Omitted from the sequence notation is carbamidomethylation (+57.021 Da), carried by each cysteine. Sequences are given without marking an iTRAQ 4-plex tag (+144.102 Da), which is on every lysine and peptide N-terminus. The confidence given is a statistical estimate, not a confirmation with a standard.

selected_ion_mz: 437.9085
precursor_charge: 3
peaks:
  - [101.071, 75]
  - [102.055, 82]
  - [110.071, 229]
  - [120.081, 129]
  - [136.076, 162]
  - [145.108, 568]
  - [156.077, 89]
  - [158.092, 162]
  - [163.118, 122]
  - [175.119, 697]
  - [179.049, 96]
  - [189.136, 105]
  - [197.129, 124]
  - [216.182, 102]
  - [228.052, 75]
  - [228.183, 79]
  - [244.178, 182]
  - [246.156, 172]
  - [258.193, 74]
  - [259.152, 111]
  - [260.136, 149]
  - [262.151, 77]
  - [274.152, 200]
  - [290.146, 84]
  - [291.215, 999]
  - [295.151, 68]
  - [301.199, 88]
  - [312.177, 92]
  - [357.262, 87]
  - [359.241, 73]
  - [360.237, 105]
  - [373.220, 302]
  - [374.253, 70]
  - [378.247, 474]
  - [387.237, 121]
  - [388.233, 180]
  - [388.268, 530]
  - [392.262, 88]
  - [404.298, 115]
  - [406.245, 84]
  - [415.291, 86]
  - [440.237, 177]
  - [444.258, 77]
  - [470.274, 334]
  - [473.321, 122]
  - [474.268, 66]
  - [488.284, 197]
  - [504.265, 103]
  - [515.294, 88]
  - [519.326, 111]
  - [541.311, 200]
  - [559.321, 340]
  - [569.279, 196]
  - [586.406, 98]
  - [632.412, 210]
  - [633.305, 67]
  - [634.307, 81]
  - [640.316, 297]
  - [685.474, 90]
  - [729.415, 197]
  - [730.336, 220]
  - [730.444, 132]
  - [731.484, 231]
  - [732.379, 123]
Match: ELTALAEQHR
Probability correct: 0.99
Not ruled out: -
Calculated monoisotopic mass: 1310.7064 Da
Precursor mass error: -2.1 ppm
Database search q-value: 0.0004
Source protein: Golgin subfamily A member 4 (Golga4, Q91VW5)
Observed mass: 1310.704 Da
Stretches of unproven order: none
Assignments:
101.071  immonium Q
102.055  immonium E
110.071  immonium H
145.108  tag ion
158.092  y1-NH3
175.119  y1
246.156  a1
274.152  b1
295.151  y2-NH3
312.177  y2
359.241  a2
387.237  b2
440.237  y3
470.274  b3-H2O
488.284  b3
541.311  b4-H2O
559.321  b4
569.279  y4
640.316  y5

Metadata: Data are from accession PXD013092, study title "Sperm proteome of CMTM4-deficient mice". In terms of species, the sample is from Mus musculus. Experimental condition: material: sperm; itraq mix: Cmtm4 knockout and wild type. Digest: trypsin. Instrument used: Q Exactive.